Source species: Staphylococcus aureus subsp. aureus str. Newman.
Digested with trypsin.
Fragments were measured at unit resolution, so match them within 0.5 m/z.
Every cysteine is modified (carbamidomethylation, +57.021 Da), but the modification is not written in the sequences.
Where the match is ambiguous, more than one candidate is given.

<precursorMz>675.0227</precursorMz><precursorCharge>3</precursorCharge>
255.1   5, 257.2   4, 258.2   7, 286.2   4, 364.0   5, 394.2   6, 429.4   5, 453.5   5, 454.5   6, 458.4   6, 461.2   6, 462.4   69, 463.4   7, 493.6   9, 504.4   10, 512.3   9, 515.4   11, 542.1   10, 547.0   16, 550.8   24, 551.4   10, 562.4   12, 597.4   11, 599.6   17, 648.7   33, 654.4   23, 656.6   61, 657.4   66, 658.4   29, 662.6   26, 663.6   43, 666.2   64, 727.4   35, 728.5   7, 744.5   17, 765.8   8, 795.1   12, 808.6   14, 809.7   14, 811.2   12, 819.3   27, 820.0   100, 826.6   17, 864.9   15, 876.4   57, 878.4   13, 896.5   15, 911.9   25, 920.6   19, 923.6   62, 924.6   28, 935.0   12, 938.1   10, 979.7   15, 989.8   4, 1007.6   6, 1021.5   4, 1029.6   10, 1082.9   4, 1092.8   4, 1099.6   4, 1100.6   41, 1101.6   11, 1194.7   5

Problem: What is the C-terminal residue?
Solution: Lysine (K).

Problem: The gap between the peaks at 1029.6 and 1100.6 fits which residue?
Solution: For a gap of 71.0, the match is alanine (A), with residue mass 71.0.

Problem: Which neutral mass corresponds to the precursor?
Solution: 2022.046 Da, i.e. (m/z − 1.00728) × 3.

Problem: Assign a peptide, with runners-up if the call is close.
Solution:
1. K[Label:13C(6)15N(2)]AEEMFLGDAPVAPIYQK[Label:13C(6)15N(2)] (confidence 0.99)

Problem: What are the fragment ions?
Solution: y8++ = 462.4; b9++ = 515.4; b10-H2O++ = 542.1; b10++ = 550.8; b5 = 597.4; b11++ = 599.6; b12++ = 648.7; y5 = 656.6; y6 or b6-NH3 = 727.4; b6 = 744.5; y7-H2O = 808.6; y7 = 826.6; b8-H2O = 896.5; y8 = 923.6; y8 13C = 924.6; b17++ or y17-H2O++ = 935.0; b9 = 1029.6; b10 = 1100.6; b10 13C = 1101.6

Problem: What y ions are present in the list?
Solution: y5, y7 and y8.

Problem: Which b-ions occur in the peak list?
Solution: b5, b6, b9, b10, b11 and b12.

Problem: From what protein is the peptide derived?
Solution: Uncharacterized protein (NWMN_0860, A0A0H3K7T7), residues 492 to 509.

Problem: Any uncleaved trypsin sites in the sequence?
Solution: No site was missed.